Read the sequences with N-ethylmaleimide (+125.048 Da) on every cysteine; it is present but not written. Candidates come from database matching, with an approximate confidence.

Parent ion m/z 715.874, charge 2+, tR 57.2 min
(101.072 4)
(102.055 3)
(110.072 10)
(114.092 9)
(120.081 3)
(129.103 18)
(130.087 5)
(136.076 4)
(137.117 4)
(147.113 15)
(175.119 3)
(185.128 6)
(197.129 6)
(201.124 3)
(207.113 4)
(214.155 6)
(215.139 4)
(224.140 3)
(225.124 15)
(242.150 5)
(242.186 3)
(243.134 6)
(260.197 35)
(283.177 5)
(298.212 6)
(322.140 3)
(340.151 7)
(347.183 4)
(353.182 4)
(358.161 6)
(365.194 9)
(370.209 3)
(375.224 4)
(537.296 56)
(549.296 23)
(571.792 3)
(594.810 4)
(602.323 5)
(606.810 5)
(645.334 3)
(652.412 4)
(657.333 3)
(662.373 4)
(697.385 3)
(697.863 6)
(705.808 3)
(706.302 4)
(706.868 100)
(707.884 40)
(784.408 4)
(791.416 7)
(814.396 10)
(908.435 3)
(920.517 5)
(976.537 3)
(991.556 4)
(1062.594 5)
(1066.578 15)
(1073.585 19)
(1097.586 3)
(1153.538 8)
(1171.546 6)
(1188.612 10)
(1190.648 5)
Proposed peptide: [+42.0106]-VTDPGKETSVDLK (0.85)
Modified residues: acetylation on the N-terminus | Calculated mass: 1429.7300 Da | Share of listed intensity explained: 60% | From protein: T-complex protein 1 subunit delta (CCT4, Q9VK69) | Protein positions: 187-199 | Species: Drosophila melanogaster | Precursor neutral mass: 1429.733 Da | Order not shown by the fragments: G5-K6, T8-V10
Fragment annotation:
706.87,precursor-H2O 2+
537.30,y10 2+
260.20,y2
1073.59,y10
129.10,y1-H2O
225.12,b2-H2O
147.11,y1
1188.61,y11
114.09,a1
1153.54,b11-H2O
791.42,y7
340.15,b3-H2O
1171.55,b11
358.16,b3
243.13,b2
130.09,y1-NH3
283.18,int PGK
594.81,y11 2+
375.22,y3
215.14,a2
662.37,y6
976.54,y9
242.19,y2-H2O
102.06,E immonium
645.33,y12 2+

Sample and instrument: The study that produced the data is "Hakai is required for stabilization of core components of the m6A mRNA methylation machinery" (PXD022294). Sample organism: Drosophila melanogaster. Sample conditions: strain: S2R+; material: cells; silac mix: Hakai knockdown (heavy) vs lacZ control knockdown (light), forward. Enzymatic digestion was performed using trypsin. The fragmentation method was HCD, and the measurements were made on Q Exactive Plus.